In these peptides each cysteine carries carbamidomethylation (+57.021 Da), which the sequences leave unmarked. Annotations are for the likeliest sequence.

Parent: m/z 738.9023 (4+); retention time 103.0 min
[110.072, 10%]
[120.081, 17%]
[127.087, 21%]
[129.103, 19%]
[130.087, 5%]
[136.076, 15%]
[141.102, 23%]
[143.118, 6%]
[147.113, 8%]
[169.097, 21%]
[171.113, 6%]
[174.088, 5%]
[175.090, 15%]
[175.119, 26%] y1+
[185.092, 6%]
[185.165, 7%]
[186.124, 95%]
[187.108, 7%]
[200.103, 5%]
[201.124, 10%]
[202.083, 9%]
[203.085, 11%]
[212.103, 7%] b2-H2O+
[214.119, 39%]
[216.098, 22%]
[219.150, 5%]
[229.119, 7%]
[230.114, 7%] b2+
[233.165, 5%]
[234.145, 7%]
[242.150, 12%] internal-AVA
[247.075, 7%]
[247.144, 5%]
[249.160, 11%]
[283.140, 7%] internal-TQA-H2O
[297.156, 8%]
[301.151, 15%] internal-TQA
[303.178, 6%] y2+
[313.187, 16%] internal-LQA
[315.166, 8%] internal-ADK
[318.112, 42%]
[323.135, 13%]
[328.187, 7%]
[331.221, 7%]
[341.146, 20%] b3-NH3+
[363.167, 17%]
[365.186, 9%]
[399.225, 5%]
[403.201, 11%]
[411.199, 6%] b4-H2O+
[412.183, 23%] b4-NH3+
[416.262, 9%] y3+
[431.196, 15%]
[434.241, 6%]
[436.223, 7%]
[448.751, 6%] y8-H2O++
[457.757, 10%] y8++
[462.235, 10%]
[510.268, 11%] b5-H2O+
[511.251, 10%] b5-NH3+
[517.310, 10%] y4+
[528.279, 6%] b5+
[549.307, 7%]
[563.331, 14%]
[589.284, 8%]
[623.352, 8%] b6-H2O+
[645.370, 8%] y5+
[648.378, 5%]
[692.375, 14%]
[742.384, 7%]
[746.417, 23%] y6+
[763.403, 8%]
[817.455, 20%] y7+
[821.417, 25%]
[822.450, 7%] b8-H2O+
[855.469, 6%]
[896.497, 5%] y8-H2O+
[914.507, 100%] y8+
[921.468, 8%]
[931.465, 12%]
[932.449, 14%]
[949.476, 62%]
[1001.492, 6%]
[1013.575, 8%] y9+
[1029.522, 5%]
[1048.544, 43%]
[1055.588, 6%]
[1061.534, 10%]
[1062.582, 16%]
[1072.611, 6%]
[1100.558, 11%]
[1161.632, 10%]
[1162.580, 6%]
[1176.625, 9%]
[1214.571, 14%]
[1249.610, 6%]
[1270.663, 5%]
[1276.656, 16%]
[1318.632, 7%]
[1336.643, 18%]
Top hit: QTQAVLQAVADKVKEDSQVPATQTLQR
ID confidence: high
Molecular formula: C125H214N38O44; Mass error: +4.2 ppm; Explained intensity: 29%; Source protein: A-kinase anchor protein 12 (Akap12, Q9WTQ5); Species: Mus musculus
Probably co-isolated: AMDLVQEEFLQR, charge 2, m/z 739.87; its peaks: 203.09 = b2+ | 318.11 = b3+ | 431.20 = b4+ | 563.33 = y4+ | 692.38 = y5+ | 821.42 = y6+ | 949.48 = y7+ | 1048.54 = y8+ | 1161.63 = y9+ | 1276.66 = y10+

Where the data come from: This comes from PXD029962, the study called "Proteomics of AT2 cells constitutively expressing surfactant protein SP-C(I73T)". Taxon: Mus musculus. Recorded for this sample: strain: C57BL/6J; material: isolated lung alveolar type 2 cells; genotype: wild type (WT/CreERT). Digestion protease: trypsin. Spectra were recorded on Q Exactive HF using HCD fragmentation.